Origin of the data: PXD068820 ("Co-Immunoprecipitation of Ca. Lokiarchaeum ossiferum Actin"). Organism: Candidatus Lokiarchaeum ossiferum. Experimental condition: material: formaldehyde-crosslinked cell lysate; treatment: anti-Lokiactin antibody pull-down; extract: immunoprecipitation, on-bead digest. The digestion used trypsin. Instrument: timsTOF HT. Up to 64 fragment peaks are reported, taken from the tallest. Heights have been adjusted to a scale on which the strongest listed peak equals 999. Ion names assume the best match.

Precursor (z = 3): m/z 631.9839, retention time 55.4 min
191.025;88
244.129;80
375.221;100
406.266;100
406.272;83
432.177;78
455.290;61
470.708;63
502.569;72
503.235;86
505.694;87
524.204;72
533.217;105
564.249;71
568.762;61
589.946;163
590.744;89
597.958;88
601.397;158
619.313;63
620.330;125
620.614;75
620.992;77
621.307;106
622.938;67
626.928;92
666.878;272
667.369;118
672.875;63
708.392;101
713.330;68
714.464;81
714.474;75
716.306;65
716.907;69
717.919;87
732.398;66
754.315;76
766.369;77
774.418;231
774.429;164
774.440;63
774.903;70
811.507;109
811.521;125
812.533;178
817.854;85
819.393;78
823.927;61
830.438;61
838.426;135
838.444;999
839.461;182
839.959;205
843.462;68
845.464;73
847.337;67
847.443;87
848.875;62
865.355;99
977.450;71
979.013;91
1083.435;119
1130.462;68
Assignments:
y3 +IDK	375.221
y5 +LI	601.397
y6 +L	714.474
y7 +P	811.521
y7++	406.266
y11++	666.878
y14++ +EDV	838.444
b9	1083.435
b10++ +P	590.744
y2-H2O	244.129
b9-H2O++	533.217
Putative peptide: SMEDVDKYDPLLIIDK
Match probability: 90%
Modifications: none
Mass error: -7.5 ppm
Matched intensity: 31%
Source protein: Valine--tRNA ligase (NEF87_001829, A0ABY6HSJ9)
Precursor neutral mass: 1892.930 Da
Order not shown by the fragments: S1-M2, E3-V5, D6-D9, I14-K16